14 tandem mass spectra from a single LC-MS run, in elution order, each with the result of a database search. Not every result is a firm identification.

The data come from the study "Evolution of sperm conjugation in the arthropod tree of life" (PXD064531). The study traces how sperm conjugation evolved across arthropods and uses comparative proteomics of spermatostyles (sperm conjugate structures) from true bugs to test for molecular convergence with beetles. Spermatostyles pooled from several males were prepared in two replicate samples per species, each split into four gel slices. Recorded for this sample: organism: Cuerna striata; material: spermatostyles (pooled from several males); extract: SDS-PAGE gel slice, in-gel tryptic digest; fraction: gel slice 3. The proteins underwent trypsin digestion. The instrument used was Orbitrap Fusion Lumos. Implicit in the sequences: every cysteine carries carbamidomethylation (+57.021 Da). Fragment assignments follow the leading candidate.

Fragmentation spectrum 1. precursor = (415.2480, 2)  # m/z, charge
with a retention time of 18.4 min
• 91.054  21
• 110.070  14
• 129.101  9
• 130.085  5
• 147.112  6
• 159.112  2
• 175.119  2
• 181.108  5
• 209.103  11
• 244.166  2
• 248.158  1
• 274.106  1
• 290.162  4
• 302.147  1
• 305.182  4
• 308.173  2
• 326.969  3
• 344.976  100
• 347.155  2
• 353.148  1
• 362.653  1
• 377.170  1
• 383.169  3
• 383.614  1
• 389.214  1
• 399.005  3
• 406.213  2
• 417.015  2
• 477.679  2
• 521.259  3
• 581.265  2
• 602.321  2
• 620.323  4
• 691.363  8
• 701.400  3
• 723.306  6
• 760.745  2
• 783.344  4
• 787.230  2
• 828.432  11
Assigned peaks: [(129.101, "y1-H2O"), (130.085, "y1-NH3"), (147.112, "y1"), (389.214, "y3"), (602.321, "y5"), (701.400, "y6")]
Candidate sequences: {"KVNVNQK": "65%", "another sequence or form": "35%"}
Probably co-isolated: HAVSEGTK (2+), giving b2 209.103, y2 248.158, y3 305.182, b3 308.173, y5 521.259, b6 581.265, y6 620.323, y7 691.363

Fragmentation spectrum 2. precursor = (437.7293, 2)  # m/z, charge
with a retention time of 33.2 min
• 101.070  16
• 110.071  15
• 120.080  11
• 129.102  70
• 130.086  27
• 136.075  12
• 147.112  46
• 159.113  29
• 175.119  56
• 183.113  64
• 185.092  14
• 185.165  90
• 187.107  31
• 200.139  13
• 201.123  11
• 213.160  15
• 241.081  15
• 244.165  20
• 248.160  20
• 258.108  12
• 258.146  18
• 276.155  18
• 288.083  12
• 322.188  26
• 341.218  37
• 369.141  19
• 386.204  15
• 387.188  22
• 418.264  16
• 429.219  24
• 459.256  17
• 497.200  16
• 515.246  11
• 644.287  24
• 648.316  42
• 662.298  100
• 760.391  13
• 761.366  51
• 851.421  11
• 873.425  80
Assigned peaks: [(101.070, "imm. Q"), (129.102, "y1-H2O"), (130.086, "y1-NH3"), (147.112, "y1"), (185.165, "a2"), (213.160, "b2"), (258.146, "y2-H2O"), (276.155, "y2"), (386.204, "y3-H2O"), (387.188, "y3-NH3"), (429.219, "precursor-NH3++"), (515.246, "y4-H2O"), (644.287, "y5-H2O"), (662.298, "y5"), (761.366, "y6")]
Candidate sequences: {"LVEEQEK": "80%", "another sequence or form": "20%"}

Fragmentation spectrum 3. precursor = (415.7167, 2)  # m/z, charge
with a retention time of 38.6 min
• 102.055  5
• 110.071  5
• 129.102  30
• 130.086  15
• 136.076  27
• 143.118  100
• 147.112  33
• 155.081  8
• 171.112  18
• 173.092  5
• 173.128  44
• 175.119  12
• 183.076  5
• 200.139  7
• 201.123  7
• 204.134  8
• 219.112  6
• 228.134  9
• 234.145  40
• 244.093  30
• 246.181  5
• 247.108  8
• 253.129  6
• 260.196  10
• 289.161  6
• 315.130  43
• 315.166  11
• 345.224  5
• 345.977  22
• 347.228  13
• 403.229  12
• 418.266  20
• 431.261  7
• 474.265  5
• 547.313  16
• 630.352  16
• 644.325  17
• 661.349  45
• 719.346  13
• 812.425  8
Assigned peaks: [(102.055, "a1"), (129.102, "y1-H2O"), (130.086, "y1-NH3"), (147.112, "y1"), (173.092, "a2"), (183.076, "b2-H2O"), (260.196, "y2"), (630.352, "y6")]
Candidate sequences: {"EASEGPLK": "70%", "another sequence or form": "30%"}

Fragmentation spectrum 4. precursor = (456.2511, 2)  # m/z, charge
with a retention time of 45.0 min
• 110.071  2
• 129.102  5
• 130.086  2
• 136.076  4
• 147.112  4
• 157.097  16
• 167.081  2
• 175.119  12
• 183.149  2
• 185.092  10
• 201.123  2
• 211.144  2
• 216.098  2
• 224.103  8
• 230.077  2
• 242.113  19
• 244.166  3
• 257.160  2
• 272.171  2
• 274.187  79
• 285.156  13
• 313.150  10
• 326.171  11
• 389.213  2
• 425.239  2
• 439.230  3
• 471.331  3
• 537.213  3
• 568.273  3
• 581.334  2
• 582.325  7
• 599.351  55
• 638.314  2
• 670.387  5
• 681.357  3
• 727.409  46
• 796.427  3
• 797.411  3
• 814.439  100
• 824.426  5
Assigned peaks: [(157.097, "a2"), (167.081, "b2-H2O"), (175.119, "y1"), (183.149, "PL-CO internal"), (185.092, "b2"), (211.144, "PL internal"), (216.098, "SGA internal"), (224.103, "b3-H2O"), (242.113, "b3"), (257.160, "y2-NH3"), (274.187, "y2"), (285.156, "a4"), (313.150, "b4"), (326.171, "PLD internal"), (389.213, "y3"), (425.239, "PLDV internal"), (581.334, "y5-H2O"), (582.325, "y5-NH3"), (599.351, "y5"), (638.314, "b7"), (670.387, "y6"), (727.409, "y7"), (796.427, "y8-H2O"), (797.411, "y8-NH3"), (814.439, "y8")]
Candidate sequences: {"PSGAPLDVR": "90%"}
PTMs: none | Calculated mass: 910.4872 Da

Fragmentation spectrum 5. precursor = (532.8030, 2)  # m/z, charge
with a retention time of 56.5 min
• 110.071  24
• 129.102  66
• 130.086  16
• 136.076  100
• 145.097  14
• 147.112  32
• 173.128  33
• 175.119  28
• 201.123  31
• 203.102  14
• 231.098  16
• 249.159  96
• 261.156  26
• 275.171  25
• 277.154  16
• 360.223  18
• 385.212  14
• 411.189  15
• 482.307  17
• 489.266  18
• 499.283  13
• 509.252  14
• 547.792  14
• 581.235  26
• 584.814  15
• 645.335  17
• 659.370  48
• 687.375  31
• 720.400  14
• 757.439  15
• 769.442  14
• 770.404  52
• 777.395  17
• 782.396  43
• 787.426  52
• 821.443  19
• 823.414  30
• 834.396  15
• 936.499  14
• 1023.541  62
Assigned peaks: [(129.102, "y1-H2O"), (130.086, "y1-NH3"), (136.076, "imm. Y"), (147.112, "y1"), (201.123, "y2-NH3"), (823.414, "y7"), (936.499, "y8")]
Candidate sequences: {"KLYDIDVAK": "70%", "another sequence or form": "30%"}
Probably co-isolated: YLQGIEVNK (2+), giving y2 261.156, b2 277.154, y3 360.223, y4 489.266, y6 659.370, y7 787.426

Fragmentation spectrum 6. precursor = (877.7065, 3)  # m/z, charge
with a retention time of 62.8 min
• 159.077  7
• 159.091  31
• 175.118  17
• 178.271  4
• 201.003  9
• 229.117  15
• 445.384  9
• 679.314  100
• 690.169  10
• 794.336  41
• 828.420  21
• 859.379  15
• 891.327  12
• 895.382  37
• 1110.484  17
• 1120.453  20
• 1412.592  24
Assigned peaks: -
Candidate sequences: no confident match

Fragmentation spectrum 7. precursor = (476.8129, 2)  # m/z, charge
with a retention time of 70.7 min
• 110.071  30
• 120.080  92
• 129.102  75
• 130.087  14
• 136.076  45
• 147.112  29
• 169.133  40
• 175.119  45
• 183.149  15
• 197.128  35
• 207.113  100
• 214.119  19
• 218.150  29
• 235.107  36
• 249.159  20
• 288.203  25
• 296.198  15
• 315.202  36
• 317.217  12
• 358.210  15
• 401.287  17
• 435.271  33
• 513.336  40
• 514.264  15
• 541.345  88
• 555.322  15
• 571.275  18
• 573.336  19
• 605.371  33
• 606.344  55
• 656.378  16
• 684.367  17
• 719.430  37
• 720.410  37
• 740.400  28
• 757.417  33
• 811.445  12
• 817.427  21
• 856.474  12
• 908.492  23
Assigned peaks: [(129.102, "y1-H2O"), (130.087, "y1-NH3"), (147.112, "y1"), (214.119, "b2"), (218.150, "y2"), (317.217, "y3"), (513.336, "y5")]
Candidate sequences: {"VNIIPVVAK": "85%", "another sequence or form": "15%"}
PTMs: none | Calculated mass: 951.6117 Da | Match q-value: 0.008

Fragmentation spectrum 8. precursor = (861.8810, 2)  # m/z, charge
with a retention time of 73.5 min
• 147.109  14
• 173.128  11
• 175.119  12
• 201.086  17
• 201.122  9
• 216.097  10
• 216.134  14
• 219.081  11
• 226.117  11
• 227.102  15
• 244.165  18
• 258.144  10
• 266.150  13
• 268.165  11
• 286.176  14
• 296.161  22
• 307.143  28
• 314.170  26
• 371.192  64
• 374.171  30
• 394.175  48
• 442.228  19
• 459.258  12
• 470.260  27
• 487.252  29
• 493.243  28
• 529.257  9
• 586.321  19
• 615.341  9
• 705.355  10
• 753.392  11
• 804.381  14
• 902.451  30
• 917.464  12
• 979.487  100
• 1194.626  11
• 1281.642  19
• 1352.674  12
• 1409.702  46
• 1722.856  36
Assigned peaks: -
Candidate sequences: unidentified

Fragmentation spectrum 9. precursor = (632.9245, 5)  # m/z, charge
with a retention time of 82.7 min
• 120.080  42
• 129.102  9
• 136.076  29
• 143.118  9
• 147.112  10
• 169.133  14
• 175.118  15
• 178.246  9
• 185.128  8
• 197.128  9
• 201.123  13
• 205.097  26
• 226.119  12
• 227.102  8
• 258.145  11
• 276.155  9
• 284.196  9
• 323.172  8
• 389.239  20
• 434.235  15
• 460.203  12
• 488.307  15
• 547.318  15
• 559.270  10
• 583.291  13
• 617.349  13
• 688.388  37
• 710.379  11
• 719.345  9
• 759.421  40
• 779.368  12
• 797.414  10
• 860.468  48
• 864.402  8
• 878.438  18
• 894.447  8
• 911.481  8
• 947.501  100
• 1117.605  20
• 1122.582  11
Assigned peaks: -
Candidate sequences: no reliable match
Several fragments fit a peptide of similar m/z: FGISTAAEVLEK (2+), giving y1 147.112, b2 205.097, y2 276.155, y3 389.239, y4 488.307, y5 617.349, y6 688.388, y7 759.421, y8 860.468, y9 947.501, y11 1117.605

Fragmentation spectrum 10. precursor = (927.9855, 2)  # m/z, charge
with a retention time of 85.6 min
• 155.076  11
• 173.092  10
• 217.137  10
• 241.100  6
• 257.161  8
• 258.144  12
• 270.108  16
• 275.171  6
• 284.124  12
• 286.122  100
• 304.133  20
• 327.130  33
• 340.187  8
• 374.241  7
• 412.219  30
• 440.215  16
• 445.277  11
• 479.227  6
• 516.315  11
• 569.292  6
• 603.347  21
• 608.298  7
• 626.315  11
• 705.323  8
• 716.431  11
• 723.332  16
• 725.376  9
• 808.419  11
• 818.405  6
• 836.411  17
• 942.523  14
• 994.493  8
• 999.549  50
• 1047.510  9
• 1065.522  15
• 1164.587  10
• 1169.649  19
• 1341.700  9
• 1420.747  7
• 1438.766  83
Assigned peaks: -
Candidate sequences: none found

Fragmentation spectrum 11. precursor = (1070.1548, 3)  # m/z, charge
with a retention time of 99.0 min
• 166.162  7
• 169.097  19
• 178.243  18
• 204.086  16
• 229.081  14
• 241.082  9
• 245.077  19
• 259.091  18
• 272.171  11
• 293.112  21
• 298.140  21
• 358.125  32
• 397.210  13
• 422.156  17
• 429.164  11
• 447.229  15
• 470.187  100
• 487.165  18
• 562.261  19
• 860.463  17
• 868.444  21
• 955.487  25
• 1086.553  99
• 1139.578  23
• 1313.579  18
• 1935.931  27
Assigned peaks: [(397.210, "LPEG internal"), (422.156, "YEE internal"), (447.229, "y3"), (562.261, "y4"), (860.463, "y7"), (1086.553, "y9")]
Candidate sequences: {"STYEEFVEGTGSFEEDTTLPEGLKDWNK": "60%", "another sequence or form": "40%"}

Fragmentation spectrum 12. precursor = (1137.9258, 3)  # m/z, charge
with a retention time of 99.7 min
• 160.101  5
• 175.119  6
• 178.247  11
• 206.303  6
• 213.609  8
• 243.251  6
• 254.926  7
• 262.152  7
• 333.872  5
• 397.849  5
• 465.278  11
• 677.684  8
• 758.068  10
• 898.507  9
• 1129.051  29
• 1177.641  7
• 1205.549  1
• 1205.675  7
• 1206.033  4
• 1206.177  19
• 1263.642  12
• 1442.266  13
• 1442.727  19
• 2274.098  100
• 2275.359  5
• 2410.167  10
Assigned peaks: -
Candidate sequences: no reliable match

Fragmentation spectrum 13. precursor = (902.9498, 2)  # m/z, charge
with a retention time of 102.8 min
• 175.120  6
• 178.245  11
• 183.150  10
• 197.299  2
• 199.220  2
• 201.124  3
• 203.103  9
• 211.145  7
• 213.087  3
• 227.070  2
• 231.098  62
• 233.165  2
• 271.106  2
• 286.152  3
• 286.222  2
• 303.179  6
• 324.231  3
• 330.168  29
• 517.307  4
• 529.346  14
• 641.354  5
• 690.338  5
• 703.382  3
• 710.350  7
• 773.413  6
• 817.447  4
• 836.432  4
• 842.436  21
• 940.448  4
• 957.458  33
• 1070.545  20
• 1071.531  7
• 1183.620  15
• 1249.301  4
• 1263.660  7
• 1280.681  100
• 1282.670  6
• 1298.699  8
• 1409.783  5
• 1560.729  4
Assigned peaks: -
Candidate sequences: none found

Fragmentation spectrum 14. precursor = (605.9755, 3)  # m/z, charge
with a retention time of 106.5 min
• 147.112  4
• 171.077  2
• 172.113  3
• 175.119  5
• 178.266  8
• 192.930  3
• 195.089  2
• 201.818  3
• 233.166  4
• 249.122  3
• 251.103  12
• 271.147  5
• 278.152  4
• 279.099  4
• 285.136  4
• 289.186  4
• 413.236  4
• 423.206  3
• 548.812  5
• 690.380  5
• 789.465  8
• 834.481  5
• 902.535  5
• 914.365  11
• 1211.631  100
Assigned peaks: [(147.112, "y1"), (278.152, "y2"), (285.136, "b2"), (690.380, "y6"), (789.465, "y7"), (902.535, "y8"), (914.365, "b7")]
Candidate sequences: {"HFEQWGEIVDVVVMK": "90%"}
PTMs: none | Calculated mass: 1814.9025 Da | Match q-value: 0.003